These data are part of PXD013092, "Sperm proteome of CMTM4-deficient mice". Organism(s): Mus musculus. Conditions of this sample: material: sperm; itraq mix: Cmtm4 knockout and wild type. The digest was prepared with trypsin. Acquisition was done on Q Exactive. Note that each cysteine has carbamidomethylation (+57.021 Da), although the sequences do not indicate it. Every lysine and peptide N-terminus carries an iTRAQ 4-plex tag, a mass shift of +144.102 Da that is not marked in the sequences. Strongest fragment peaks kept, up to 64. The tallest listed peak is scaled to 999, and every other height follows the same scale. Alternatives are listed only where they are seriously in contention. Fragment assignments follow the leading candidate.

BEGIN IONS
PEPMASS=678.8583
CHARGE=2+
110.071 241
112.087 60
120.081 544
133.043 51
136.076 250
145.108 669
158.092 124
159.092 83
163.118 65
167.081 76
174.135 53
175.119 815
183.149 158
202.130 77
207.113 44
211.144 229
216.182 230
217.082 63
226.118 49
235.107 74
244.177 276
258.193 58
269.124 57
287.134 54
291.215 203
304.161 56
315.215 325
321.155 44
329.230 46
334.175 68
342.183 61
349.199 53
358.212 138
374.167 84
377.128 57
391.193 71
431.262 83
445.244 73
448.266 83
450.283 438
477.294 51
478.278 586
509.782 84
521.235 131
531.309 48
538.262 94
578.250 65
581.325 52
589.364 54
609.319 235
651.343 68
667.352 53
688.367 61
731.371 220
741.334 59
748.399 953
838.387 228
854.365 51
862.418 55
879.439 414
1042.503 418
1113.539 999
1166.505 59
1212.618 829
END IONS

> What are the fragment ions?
{"112.087": "Imm-R-NH3", "120.081": "Imm-F", "136.076": "Imm-Y", "145.108": "intact tag", "158.092": "y1-NH3", "175.119": "y1", "183.149": "int. PL-CO", "207.113": "int. AY-CO", "211.144": "int. PL", "216.182": "a1", "217.082": "int. SE", "235.107": "int. AY", "244.177": "b1", "287.134": "y2-NH3", "304.161": "y2", "315.215": "b2", "342.183": "int. MPL", "358.212": "int. PLF", "374.167": "y3-NH3", "391.193": "y3", "445.244": "int. PLFS", "450.283": "a3", "478.278": "b3", "521.235": "y4-NH3", "538.262": "y4", "581.325": "a4", "609.319": "b4", "651.343": "y5", "688.367": "b5-H2O", "731.371": "y6-NH3", "748.399": "y6", "862.418": "y7-NH3", "879.439": "y7", "1042.503": "y8", "1113.539": "y9"}

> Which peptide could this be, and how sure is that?
VAYMPLFSER
Confidence: 0.99

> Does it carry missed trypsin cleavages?
There are none.

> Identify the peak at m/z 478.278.
The peak at m/z 478.278 is assigned to b3, which represents the first 3 residues (VAY), charge 1+.

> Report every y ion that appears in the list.
y1, y2, y3, y4, y5, y6, y7, y8 and y9.